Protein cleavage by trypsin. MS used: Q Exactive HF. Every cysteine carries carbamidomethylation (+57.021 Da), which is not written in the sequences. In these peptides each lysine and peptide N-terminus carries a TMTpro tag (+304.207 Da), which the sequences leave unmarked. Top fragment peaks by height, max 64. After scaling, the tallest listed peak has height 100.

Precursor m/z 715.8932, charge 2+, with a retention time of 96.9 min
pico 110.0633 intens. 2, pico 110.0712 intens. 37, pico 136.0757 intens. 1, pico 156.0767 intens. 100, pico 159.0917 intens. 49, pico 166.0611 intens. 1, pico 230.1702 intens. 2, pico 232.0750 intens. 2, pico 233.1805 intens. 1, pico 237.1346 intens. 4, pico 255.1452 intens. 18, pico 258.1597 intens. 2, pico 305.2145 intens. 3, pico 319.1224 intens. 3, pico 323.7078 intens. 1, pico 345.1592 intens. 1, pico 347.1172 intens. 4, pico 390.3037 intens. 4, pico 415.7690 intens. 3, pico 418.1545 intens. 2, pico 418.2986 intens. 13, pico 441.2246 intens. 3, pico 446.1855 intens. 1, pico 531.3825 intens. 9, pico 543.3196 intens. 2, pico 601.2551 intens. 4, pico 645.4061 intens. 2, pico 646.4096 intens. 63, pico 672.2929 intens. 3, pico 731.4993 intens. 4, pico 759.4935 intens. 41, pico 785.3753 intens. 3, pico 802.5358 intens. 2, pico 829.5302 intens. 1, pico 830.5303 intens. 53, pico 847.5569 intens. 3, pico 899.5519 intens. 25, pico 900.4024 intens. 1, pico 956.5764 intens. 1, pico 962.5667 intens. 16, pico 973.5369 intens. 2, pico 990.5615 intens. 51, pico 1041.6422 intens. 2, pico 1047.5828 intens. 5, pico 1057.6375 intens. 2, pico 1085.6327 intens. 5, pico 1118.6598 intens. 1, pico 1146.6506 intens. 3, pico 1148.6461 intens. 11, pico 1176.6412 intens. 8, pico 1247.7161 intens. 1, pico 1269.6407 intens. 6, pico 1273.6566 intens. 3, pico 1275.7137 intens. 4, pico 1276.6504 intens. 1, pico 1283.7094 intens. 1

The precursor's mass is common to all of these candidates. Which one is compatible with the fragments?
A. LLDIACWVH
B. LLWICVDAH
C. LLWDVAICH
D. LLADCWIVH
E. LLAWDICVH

A, LLDIACWVH.

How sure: 99%
Fragment assignments: y1 156.0767, y2 255.1452, y3 441.2246, y4 601.2551, y5 672.2929, y6 785.3753, y7 900.4024, b1 418.2986, b2 531.3825, b3 646.4096, b4 759.4935, b5 830.5303, b6 990.5615, b7 1176.6412, b8 1275.7137, y2-H2O 237.1346, a1 390.3037, a4 731.4993, a5 802.5358, a6 962.5667, a7 1148.6461, a8 1247.7161, AC internal 232.0750, CW-CO internal 319.1224, IAC internal 345.1592, CW internal 347.1172, ACW internal 418.1545, CWV internal 446.1855, imm(H) 110.0712, imm(W) 159.0917, tag ion 305.2145